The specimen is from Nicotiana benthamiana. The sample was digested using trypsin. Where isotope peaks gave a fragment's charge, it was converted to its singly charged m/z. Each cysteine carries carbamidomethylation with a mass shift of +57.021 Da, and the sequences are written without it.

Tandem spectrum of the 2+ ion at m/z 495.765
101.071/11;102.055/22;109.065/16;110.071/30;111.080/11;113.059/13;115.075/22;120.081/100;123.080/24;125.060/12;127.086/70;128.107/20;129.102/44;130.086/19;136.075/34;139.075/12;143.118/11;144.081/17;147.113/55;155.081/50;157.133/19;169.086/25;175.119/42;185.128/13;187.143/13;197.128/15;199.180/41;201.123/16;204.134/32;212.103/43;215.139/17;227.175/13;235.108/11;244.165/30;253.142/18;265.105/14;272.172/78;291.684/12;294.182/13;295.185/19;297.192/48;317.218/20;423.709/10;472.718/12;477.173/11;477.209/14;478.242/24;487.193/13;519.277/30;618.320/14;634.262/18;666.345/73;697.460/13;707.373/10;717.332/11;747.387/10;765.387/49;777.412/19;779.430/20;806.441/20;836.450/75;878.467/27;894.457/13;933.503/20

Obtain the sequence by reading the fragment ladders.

For the precursor at m/z 495.765 in charge state 2+, the neutral mass is 989.515 Da.

Take water plus a proton (19.018) as the start and read the y series from the C-terminus:
y1 147.113: +128.095 = K
y2 204.134: +57.021 = G
y3 317.218: +113.084 = L/I
y5 519.277: +202.059 = a gap consistent with A + M, or D + S
y6 666.345: +147.068 = F
y7 779.430: +113.085 = L/I
y8 836.450: +57.020 = G
y9 933.503: +97.053 = P
From the last y ion up to MH+: 57.02 = G

Stepping through the b ions from the N-terminus, beginning from a proton (1.007):
b2 155.081: +154.074 = a gap consistent with G + P
b3 212.103: +57.022 = G

The steps fix GPGLF[gap 202.059]LGK, where a mass stands for residues that they leave open. Each L may be isoleucine.

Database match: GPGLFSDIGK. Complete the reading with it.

202.059 Da is SD, whose residues add up to 202.059.
Peptide mass: 989.518 Da (calculated).

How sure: 99%
Fragment matches: 120.08 immonium F, 127.09 a2, 129.10 y1-H2O, 130.09 y1-NH3, 147.11 y1, 155.08 b2, 204.13 y2, 212.10 b3, 317.22 y3, 519.28 y5, 666.35 y6, 779.43 y7, 836.45 y8, 933.50 y9